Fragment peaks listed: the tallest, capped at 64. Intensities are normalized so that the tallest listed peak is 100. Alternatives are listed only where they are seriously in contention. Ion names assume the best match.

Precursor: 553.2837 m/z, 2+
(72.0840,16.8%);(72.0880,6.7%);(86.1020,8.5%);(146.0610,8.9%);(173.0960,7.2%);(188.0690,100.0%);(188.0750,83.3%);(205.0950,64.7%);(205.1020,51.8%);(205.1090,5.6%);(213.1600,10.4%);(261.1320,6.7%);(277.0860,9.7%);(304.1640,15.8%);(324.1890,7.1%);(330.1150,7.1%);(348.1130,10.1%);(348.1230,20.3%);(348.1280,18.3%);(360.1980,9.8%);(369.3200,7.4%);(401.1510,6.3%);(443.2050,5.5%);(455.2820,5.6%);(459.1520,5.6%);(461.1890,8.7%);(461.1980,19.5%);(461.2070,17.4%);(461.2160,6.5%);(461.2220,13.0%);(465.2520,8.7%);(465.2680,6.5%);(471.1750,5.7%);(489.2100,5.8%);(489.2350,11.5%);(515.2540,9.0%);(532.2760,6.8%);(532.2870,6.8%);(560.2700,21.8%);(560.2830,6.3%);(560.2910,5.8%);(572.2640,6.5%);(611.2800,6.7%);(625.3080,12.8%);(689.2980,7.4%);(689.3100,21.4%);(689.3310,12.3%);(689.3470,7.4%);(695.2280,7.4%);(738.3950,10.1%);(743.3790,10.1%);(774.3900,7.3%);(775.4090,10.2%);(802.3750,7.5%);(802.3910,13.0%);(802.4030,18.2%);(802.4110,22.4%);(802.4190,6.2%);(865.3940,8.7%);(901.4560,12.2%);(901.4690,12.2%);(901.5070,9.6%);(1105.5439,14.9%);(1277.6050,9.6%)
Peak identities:
ion	m/z
y1	205.10
y2	304.16
b3	348.12
b4	461.21
b5	560.27
b6	689.31
b7	802.40
b8	901.47
b3-H2O	330.12
a5	532.28
internal LVEL	455.28
internal EM(+15.99)LV	489.24
Proposed sequence: AEM(+15.99)LVELVW 0.99
Elemental formula: C51H80N10O15S
Precursor mass error: +0.3 ppm
Bonds covered: 6 of 8
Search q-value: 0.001
Protein: MORF4 family-associated protein 1-like 1 (MRFAP1L1, Q96HT8)
Protein positions: 111-119
Order not fixed by the main ion series: A1-M3

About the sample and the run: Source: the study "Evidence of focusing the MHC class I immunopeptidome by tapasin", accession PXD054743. The sample is from Homo sapiens. The peptides went into the measurement without being digested by a protease. Which instrument? TripleTOF 5600.